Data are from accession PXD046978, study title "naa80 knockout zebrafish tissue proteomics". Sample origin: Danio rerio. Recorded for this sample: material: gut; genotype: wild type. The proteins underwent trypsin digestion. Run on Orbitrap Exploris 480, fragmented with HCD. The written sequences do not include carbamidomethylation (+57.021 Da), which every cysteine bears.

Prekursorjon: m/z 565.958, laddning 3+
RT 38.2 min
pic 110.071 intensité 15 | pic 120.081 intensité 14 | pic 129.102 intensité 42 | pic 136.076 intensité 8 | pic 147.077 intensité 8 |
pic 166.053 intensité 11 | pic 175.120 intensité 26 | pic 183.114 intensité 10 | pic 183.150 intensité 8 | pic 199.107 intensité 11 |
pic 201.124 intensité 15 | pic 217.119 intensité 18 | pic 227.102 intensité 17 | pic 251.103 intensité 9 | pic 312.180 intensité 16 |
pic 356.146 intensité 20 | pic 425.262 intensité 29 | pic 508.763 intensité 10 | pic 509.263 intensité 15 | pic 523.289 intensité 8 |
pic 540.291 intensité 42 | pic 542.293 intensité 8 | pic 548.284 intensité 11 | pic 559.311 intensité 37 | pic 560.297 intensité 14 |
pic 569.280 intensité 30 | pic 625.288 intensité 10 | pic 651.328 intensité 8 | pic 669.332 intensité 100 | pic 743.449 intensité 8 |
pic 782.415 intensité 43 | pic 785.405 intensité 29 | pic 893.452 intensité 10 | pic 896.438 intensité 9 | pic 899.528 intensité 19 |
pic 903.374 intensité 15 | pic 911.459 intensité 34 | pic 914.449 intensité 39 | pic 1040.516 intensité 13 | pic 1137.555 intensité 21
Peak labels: 110.071 is immonium H, 175.120 is y1, 199.107 is internal-TP, 227.102 is internal-PE, 312.180 is y2, 356.146 is internal-PEE, 425.262 is y3, 540.291 is y4, 559.311 is b5, 569.280 is y9++, 651.328 is y5-H2O, 669.332 is y5, 782.415 is y6, 785.405 is b7, 893.452 is y7-H2O, 896.438 is b8-H2O, 911.459 is y7, 914.449 is b8, 1137.555 is y9
Top hit: KVETTPEEIEDLHR
Confidence: confident
Modifications: none | Formula: C72H118N20O27 | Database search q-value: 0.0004 | Source protein: Epoxide hydrolase (ephx1, Q7ZVB4) | Neutral mass: 1694.852 Da | Order not fixed by the main ion series: K1-T5, P6-E7